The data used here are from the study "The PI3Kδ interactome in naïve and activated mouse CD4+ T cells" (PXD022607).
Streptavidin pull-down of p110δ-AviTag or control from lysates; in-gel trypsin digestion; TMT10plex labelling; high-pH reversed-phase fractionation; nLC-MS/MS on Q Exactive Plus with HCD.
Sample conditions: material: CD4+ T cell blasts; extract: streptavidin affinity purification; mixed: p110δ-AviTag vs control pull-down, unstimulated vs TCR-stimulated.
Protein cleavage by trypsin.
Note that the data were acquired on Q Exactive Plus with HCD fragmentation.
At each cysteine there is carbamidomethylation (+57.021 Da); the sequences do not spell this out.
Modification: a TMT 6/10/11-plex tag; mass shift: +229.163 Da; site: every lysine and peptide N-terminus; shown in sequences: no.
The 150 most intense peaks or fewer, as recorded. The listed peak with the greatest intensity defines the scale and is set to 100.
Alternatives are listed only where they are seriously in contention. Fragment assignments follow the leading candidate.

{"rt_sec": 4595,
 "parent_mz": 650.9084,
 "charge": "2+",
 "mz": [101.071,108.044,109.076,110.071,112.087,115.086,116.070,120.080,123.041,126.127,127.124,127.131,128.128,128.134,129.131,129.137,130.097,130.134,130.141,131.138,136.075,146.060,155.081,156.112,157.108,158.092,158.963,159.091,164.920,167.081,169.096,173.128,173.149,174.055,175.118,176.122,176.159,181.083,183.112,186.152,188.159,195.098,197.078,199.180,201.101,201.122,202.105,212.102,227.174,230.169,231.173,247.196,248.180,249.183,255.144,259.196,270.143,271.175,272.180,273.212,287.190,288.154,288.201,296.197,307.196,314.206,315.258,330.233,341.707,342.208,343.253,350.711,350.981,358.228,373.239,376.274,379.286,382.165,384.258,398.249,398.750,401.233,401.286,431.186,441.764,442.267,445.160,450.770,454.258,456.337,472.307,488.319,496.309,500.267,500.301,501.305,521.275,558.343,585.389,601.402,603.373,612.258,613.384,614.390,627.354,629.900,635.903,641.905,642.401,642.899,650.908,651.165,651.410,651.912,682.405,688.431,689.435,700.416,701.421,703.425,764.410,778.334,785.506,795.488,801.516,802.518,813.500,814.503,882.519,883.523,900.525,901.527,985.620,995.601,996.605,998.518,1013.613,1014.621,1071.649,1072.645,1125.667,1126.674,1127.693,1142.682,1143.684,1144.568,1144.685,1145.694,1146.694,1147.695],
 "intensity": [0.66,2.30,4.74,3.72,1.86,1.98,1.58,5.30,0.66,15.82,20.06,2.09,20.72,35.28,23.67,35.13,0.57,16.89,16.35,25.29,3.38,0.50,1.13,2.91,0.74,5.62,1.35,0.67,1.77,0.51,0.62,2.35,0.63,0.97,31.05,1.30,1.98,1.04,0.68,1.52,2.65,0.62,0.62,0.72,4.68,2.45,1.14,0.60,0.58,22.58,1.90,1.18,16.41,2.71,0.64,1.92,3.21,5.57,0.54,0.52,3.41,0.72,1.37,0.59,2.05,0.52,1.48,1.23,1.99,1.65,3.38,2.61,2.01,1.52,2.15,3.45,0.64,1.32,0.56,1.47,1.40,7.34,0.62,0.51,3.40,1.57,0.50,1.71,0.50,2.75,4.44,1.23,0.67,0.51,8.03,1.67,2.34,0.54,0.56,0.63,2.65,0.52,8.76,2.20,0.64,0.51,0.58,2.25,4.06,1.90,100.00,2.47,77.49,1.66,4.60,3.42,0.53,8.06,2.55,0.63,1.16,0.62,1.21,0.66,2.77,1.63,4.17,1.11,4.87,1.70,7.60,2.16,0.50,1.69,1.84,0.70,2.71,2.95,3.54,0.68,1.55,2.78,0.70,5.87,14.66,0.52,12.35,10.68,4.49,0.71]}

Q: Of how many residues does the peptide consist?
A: Peptide length = 10 residues.

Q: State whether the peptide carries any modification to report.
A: No, there is none to report.

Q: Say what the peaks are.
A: 175.12 y1+ +R, 288.20 y2+ +L, 401.29 y3+ +L, 488.32 y4+ +S, 601.40 y5+ +L, 688.43 y6+ +S, 801.52 y7+ +L, 1014.62 y9+ +NV, 287.19 b1+ +G, 401.23 b2+ +N, 500.30 b3+ +V, 613.38 b4+ +L, 700.42 b5+ +S, 813.50 b6+ +L, 900.53 b7+ +S, 1013.61 b8+ +L, 157.11 y1-H2O+, 158.09 y1-NH3+, 271.18 y2-NH3+, 384.26 y3-NH3+, 682.41 b5-H2O+, 795.49 b6-H2O+, 882.52 b7-H2O+, 995.60 b8-H2O+, 259.20 a1+, 373.24 a2+, 472.31 a3+, 585.39 a4+, 785.51 a6+, 985.62 a8+, 641.91 parent-H2O++, 642.40 parent-NH3++, 650.91 parent++, 173.13 internal LS-CO, 183.11 internal LS-H2O, 199.18 internal LL-CO, 201.12 internal LS, 227.17 internal LL, 270.14 internal SLS-H2O, 288.15 internal SLS, 296.20 internal LSL-H2O, 314.21 internal LSL, 112.09 imm. R-NH3, 230.17 cleaved tag, 126.13 tag reporter, 127.12 tag reporter, 127.13 tag reporter, 128.13 tag reporter, 128.13 tag reporter, 129.13 tag reporter, 129.14 tag reporter, 130.13 tag reporter, 130.14 tag reporter, 131.14 tag reporter, 176.12 y1+ M+1, 231.17 cleaved tag M+1, 272.18 y2-NH3+ M+1, 501.31 b3+ M+1, 614.39 b4+ M+1, 642.90 parent-NH3++ M+1, 651.41 parent++ M+1, 651.91 parent++ M+2, 689.44 y6+ M+1, 701.42 b5+ M+1, 802.52 y7+ M+1, 814.50 b6+ M+1, 883.52 b7-H2O+ M+1, 901.53 b7+ M+1, 996.61 b8-H2O+ M+1

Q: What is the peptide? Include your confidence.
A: GNVLSLSLLR
How sure: 0.99

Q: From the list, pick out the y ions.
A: y1, y2, y3, y4, y5, y6, y7 and y9.

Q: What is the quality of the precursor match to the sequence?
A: The calculated m/z comes out at 650.9111, for an error of -4.2 ppm.

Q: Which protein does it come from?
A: Alpha-mannosidase 2C1 (Man2c1, Q91W89), residues 878 to 887.